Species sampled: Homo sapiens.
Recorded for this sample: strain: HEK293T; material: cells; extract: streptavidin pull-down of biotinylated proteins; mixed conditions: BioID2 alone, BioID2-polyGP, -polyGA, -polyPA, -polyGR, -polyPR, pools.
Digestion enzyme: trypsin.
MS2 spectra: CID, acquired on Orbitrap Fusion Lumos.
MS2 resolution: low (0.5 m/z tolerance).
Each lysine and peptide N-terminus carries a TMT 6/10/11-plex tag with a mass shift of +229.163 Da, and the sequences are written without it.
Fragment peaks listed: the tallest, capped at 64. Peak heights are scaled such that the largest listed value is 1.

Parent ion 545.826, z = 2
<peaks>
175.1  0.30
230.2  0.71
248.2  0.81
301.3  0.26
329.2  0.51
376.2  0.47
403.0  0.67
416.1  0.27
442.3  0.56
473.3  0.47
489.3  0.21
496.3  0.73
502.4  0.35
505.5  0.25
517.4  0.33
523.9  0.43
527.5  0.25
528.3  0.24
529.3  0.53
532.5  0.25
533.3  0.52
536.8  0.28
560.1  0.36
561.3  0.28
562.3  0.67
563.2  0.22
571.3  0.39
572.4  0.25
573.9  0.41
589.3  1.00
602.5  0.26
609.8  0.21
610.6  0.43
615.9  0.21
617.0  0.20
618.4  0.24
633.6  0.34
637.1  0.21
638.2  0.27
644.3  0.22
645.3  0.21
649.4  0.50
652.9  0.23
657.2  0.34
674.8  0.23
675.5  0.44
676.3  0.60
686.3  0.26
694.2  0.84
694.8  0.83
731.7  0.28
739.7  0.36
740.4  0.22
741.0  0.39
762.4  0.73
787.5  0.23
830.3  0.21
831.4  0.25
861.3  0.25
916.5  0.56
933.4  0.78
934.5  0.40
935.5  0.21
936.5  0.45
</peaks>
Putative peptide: VLFPTER (secure)
Elemental formula: C48[13C]4H84N11[15N]O13
Theoretical neutral mass: 1089.6385 Da
Backbone bonds with an ion: 6 of 6
From protein: Ubiquitin carboxyl-terminal hydrolase 36 (USP36, Q9P275)
Order taken from the database: none
Fragment assignments:
<peaks>
175.1  0.30 [y1+]
230.2  0.71 [none]
248.2  0.81 [none]
301.3  0.26 [a1+]
329.2  0.51 [b1+]
376.2  0.47 [none]
403.0  0.67 [none]
416.1  0.27 [none]
442.3  0.56 [b2+]
473.3  0.47 [none]
489.3  0.21 [none]
496.3  0.73 [none]
502.4  0.35 [y4+]
505.5  0.25 [none]
517.4  0.33 [none]
523.9  0.43 [none]
527.5  0.25 [none]
528.3  0.24 [none]
529.3  0.53 [none]
532.5  0.25 [none]
533.3  0.52 [none]
536.8  0.28 [precursor-H2O++]
560.1  0.36 [none]
561.3  0.28 [none]
562.3  0.67 [none]
563.2  0.22 [none]
571.3  0.39 [none]
572.4  0.25 [none]
573.9  0.41 [none]
589.3  1.00 [b3+]
602.5  0.26 [none]
609.8  0.21 [none]
610.6  0.43 [none]
615.9  0.21 [none]
617.0  0.20 [none]
618.4  0.24 [none]
633.6  0.34 [none]
637.1  0.21 [none]
638.2  0.27 [none]
644.3  0.22 [none]
645.3  0.21 [none]
649.4  0.50 [y5+]
652.9  0.23 [none]
657.2  0.34 [none]
674.8  0.23 [none]
675.5  0.44 [none]
676.3  0.60 [none]
686.3  0.26 [b4+]
694.2  0.84 [none]
694.8  0.83 [none]
731.7  0.28 [none]
739.7  0.36 [none]
740.4  0.22 [none]
741.0  0.39 [none]
762.4  0.73 [y6+]
787.5  0.23 [b5+]
830.3  0.21 [none]
831.4  0.25 [none]
861.3  0.25 [none]
916.5  0.56 [b6+]
933.4  0.78 [none]
934.5  0.40 [none]
935.5  0.21 [none]
936.5  0.45 [none]
</peaks>